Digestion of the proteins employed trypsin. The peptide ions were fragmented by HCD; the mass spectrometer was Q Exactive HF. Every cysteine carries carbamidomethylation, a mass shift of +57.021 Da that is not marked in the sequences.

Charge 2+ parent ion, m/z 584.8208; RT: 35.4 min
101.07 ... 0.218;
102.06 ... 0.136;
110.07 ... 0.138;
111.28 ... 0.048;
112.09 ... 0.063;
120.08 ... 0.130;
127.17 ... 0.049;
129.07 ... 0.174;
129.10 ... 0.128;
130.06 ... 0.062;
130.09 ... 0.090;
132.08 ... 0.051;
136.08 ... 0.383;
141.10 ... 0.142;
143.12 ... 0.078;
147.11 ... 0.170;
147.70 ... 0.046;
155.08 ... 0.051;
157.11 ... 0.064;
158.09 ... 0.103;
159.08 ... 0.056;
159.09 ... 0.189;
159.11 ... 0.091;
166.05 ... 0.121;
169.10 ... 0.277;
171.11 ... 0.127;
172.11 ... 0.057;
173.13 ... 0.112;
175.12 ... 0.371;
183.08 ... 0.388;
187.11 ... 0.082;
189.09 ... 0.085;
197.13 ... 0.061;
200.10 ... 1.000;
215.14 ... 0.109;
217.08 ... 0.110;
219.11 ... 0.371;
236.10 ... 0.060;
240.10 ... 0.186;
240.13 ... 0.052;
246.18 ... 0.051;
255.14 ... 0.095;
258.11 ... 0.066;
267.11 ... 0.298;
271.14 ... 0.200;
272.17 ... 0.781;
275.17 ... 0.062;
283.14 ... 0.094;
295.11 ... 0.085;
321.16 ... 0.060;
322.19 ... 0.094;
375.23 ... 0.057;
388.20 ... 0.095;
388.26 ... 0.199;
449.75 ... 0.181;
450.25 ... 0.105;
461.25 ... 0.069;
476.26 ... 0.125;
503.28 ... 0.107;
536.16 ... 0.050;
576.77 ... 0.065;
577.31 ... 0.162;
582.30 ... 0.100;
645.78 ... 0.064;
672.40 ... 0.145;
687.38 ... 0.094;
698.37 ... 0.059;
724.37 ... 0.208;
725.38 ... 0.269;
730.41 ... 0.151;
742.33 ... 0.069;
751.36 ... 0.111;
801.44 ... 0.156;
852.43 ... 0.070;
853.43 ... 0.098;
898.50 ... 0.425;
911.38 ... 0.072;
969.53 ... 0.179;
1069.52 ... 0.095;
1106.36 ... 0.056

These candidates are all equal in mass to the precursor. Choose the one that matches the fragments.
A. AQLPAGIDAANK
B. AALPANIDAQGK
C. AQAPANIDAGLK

The answer is C. For the b and y ions, the match counts are 3 for A, 1 for B and 10 for C.

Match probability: 99%
Identified fragments:
101.07  Q immonium
129.10  y1-H2O
130.09  y1-NH3
147.11  y1
172.11  a2
183.08  b2-NH3
200.10  b2
271.14  b3
283.14  int. PAN
388.26  y4
449.75  y9(2+)
476.26  y10-H2O(2+)
503.28  y5
730.41  y7
801.44  y8
898.50  y9
969.53  y10